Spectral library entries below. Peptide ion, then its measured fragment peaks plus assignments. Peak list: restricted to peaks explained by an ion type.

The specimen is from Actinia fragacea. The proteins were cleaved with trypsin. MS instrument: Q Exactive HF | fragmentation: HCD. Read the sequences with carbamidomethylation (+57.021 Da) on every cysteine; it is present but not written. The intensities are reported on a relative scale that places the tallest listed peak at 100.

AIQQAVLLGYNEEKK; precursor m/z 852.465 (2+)
101.071 52 immonium Q
129.102 19 y1-H2O
136.075 14 immonium Y
147.112 15 y1
157.133 36 a2
185.128 32 b2
257.124 51 internal-QQ
275.207 23 y2
299.170 15 internal-QAV
313.185 38 b3
441.243 16 b4
512.280 35 b5
647.331 14 y5
724.430 17 b7
751.395 30 y13-H2O^2
810.399 14 y6
867.418 98 y7
980.502 72 y8
1093.586 100 y9
1192.655 89 y10
1263.689 73 y11
1374.728 25 y12-NH3
1391.734 42 y12
Posterior probability: 99%

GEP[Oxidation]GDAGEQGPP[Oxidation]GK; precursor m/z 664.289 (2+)
101.071 1 immonium Q
102.055 2 immonium E
129.102 3 y1-H2O
130.086 3 y1-NH3
143.081 4 internal-P[Oxidation]G-CO
147.112 3 y1
155.081 1 internal-GP
159.076 13 a2
171.076 7 internal-P[Oxidation]G
187.071 9 b2
204.134 3 y2
286.102 19 internal-P[Oxidation]GD
299.171 1 y3-H2O
317.181 12 y3
329.144 2 a4
357.139 9 b4
396.223 1 y4-H2O
414.161 2 internal-P[Oxidation]GDAG
414.233 16 y4
471.254 14 y5
515.207 1 a6
525.192 2 b6-H2O
543.203 4 b6
562.252 6 y12-H2O^2
571.257 100 y12^2
582.286 3 y6-NH3
599.312 6 y6
710.342 1 y7-H2O
728.352 3 y7
785.375 20 y8
856.413 12 y9
971.439 9 y10
1028.460 12 y11
1123.495 1 y12-H2O
1141.507 17 y12
Posterior probability: 90%